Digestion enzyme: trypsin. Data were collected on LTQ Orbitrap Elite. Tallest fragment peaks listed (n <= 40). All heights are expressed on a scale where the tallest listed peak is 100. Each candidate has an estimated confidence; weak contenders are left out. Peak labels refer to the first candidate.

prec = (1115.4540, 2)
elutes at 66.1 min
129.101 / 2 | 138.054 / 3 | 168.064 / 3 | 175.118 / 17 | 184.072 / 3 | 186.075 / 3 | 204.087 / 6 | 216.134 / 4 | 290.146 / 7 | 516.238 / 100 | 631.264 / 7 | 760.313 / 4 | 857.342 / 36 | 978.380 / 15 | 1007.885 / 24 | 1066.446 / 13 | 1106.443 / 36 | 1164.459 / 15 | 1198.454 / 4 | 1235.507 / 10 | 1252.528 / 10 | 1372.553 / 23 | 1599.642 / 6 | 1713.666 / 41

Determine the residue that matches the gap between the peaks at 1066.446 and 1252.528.
Gap of 186.082 observed, consistent with residue mass 186.079 for tryptophan (W).

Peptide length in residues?
19 residues in total.

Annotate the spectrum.
175.118 -> y1, 290.146 -> y2, 516.238 -> y4, 631.264 -> y5, 760.313 -> y6, 978.380 -> y8, 1164.459 -> y9, 1235.507 -> y10, 1372.553 -> y11, 1713.666 -> y14, 857.342 -> y14(2+), 1007.885 -> y17(2+), 216.134 -> b2, 1066.446 -> b10, 1252.528 -> b11, 1599.642 -> b14, 1106.443 -> parent-H2O(2+)

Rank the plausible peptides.
* SKGEDPEDHAWSMEDPEDR, 99%

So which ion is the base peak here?
m/z 516.238 = y4; the last 4 residues (PEDR), charge 1+.

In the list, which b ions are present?
b2, b10, b11 and b14.

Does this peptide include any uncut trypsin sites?
The number of missed sites is 1: after K2.

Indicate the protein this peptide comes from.
Secreted protein (HPBE_LOCUS10657, A0A183FRZ6), residues 44 to 62 (other genes whose proteins hold it: 2).